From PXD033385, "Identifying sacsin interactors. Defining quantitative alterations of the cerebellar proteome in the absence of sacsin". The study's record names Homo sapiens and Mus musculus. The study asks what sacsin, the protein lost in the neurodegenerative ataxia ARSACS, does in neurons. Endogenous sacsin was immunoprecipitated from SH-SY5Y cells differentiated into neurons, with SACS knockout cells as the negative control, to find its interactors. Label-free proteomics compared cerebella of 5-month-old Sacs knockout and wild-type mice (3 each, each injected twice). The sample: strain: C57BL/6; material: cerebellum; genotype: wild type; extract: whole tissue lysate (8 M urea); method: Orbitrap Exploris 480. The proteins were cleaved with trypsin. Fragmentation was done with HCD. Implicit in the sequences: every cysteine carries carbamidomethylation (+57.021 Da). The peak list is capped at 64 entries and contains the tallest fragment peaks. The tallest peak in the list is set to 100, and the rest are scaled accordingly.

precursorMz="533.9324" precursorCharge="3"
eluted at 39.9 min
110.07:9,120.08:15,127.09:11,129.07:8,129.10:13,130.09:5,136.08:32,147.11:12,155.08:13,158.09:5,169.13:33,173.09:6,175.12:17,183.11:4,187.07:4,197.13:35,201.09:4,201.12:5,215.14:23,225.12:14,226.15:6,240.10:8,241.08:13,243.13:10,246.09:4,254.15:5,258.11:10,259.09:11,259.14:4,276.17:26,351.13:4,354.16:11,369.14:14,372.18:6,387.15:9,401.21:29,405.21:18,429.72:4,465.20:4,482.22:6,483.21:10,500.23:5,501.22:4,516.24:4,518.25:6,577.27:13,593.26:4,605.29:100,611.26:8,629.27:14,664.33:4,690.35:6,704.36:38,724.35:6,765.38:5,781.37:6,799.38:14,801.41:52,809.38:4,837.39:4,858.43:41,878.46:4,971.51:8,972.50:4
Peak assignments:
| m/z | ion |
|---|---|
| 127.09 | GP-CO internal |
| 155.08 | GP internal |
| 158.09 | y1-NH3 |
| 169.13 | PV-CO internal |
| 173.09 | AE-CO internal |
| 175.12 | y1 |
| 197.13 | PV internal |
| 201.09 | AE internal |
| 215.14 | a2 |
| 225.12 | b2-H2O |
| 240.10 | EQ-H2O internal |
| 241.08 | EE-H2O internal |
| 243.13 | b2 |
| 254.15 | GPV internal |
| 258.11 | EQ internal |
| 259.09 | EE internal |
| 259.14 | y2-NH3 |
| 276.17 | y2 |
| 354.16 | b3-H2O |
| 369.14 | EEQ-H2O internal |
| 372.18 | b3 |
| 387.15 | EEQ internal |
| 401.21 | y7++ |
| 405.21 | y3 |
| 429.72 | y8++ |
| 483.21 | b4-H2O |
| 500.23 | LEEQ internal |
| 501.22 | b4 |
| 516.24 | y4-H2O |
| 605.29 | y5 |
| 611.26 | b5-H2O |
| 629.27 | b5 |
| 704.36 | y6 |
| 724.35 | b6-H2O |
| 781.37 | b7-H2O |
| 799.38 | b7 |
| 801.41 | y7 |
| 858.43 | y8 |
| 971.51 | y9 |
Likeliest peptide: ELEEQLGPVAEETR
How sure: confident, 99%
Monoisotopic mass: 1598.7788 Da
Error: -2.1 ppm
Explained intensity: 78%
Protein's organism: Mus musculus
Neutral mass: 1598.775 Da
Order not shown by the fragments: E1-L2, A10-E11